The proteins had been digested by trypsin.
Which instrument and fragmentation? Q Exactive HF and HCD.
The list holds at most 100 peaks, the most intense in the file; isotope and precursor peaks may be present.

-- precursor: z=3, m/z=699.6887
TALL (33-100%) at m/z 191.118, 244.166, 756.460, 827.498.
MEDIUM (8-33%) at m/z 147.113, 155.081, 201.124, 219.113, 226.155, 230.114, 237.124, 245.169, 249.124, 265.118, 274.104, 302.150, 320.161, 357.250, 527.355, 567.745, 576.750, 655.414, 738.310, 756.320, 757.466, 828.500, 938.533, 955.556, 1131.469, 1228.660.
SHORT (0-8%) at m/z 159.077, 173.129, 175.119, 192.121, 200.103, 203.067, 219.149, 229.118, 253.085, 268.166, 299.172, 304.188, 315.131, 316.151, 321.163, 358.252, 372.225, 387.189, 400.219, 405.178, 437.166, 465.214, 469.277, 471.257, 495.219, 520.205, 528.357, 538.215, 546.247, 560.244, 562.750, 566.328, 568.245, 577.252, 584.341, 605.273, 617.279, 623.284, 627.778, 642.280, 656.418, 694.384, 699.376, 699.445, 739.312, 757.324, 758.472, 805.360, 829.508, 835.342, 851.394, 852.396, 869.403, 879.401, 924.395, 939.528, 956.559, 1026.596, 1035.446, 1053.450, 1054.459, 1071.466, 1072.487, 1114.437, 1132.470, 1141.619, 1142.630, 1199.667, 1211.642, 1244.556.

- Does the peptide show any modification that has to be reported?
  No, nothing to report.

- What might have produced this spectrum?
  AFTYSADLSDAQATQGIIPK
Posterior probability: 0.99

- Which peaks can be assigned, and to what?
  244.166,y2+
191.118,a2+
827.498,y8+
756.460,y7+
219.113,b2+
357.250,y3+
320.161,b3+
527.355,y5+
828.500,y8+ 13C
237.124,internal TY-CO
147.113,y1+
955.556,y9+
302.150,b3-H2O+
245.169,y2+ 13C
655.414,y6+
1228.660,y12+
226.155,y2-H2O+
274.104,internal SAD
249.124,internal FT
757.466,y7+ 13C
201.124,internal LS
756.320,b7+
265.118,internal TY
738.310,b7-H2O+
230.114,internal TQ
938.533,y9-NH3+
200.103,internal AQ
469.277,y9-H2O++
465.214,b4-H2O+
299.172,internal QGI
1053.450,b10-H2O+
400.219,internal TQGI
851.394,b8-H2O+
1026.596,y10+
623.284,b6-H2O+
437.166,internal YSAD
852.396,b8-H2O+ 13C
1141.619,y11+
1071.466,b10+
173.129,internal LS-CO
956.559,y9+ 13C
316.151,internal DLS
387.189,internal SADL
758.472,y7+ 13C2
192.121,a2+ 13C
829.508,y8+ 13C2
757.324,b7+ 13C
321.163,b3+ 13C
203.067,internal SD
159.077,internal SA
739.312,b7-H2O+ 13C
656.418,y6+ 13C
229.118,internal DL
1054.459,b10-H2O+ 13C
358.252,y3+ 13C
1142.630,y11+ 13C
528.357,y5+ 13C
939.528,y9-NH3+ 13C
869.403,b8+
315.131,internal DAQ

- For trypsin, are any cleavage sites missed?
  None.

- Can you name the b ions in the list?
  b2, b3, b7, b8 and b10.